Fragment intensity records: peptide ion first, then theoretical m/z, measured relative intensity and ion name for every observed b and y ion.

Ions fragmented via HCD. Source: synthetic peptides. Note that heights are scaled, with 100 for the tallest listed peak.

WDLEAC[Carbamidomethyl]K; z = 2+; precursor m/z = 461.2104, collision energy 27
147.113 13 y(1)
302.114 22 b(2)
307.143 27 y(2)
378.181 45 y(3)
415.198 1 b(3)
507.223 37 y(4)
620.307 77 y(5)
735.334 100 y(6)
775.308 1 b(6)

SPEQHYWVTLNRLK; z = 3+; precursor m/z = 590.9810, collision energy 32
147.113 21 y(1)
185.092 13 b(2)
260.197 3 y(2)
314.135 5 b(3)
322.216 3 y(5)++
371.661 3 b(6)++
372.740 19 y(6)++
416.298 3 y(3)
422.274 5 y(7)++
442.193 6 b(4)
464.701 19 b(7)++
514.235 7 b(8)++
515.314 6 y(8)++
530.341 27 y(4)
564.759 2 b(9)++
579.252 9 b(5)
596.846 4 y(9)++
643.425 32 y(5)
665.375 13 y(10)++
729.404 8 y(11)++
742.315 21 b(6)
744.473 100 y(6)
756.373 3 b(12)++
793.926 15 y(12)++
842.452 10 y(13)++
843.541 37 y(7)
928.395 13 b(7)
1027.463 6 b(8)
1029.620 17 y(8)
1192.684 8 y(9)

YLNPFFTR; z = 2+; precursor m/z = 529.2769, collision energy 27
175.119 2 y(1)
276.167 4 y(2)
277.155 54 b(2)
285.655 1 y(4)++
334.182 20 y(5)++
391.198 42 b(3)
423.235 7 y(3)
570.303 7 y(4)
667.356 100 y(5)
781.399 84 y(6)
894.483 7 y(7)

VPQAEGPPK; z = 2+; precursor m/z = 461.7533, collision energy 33
147.113 8 y(1)
197.128 4 b(2)
244.166 12 y(2)
341.218 17 y(3)
398.240 14 y(4)
412.219 100 y(8)++
527.282 5 y(5)
582.288 6 b(6)
598.320 29 y(6)
726.378 27 y(7)
823.431 16 y(8)

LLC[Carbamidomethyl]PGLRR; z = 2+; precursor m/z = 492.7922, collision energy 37
175.119 100 y(1)
227.175 21 b(2)
299.693 34 y(5)++
379.708 52 y(6)++
387.206 11 b(3)
436.250 27 y(7)++
501.326 5 y(4)
598.378 44 y(5)
758.409 22 y(6)
810.465 7 b(7)

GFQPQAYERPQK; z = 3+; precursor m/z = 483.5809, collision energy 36
147.113 6 y(1)
205.097 22 b(2)
275.171 1 y(2)
329.188 1 y(5)++
333.156 4 b(3)
372.224 18 y(3)
410.719 4 y(6)++
446.238 4 y(7)++
510.267 4 y(8)++
528.325 18 y(4)
558.793 18 y(9)++
657.368 27 y(5)
820.431 45 y(6)
891.468 100 y(7)
1019.527 41 y(8)

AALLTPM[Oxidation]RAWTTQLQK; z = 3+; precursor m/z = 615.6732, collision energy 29
143.081 19 b(2)
147.113 15 y(1)
256.166 45 b(3)
275.171 8 y(2)
369.250 5 b(4)
388.255 6 y(3)
470.297 3 b(5)
617.362 5 y(5)
639.835 3 y(10)++
688.361 87 y(11)++
718.409 8 y(6)
738.885 100 y(12)++
795.427 73 y(13)++
851.969 27 y(14)++
887.488 5 y(15)++
904.489 2 y(7)
941.524 3 b(9)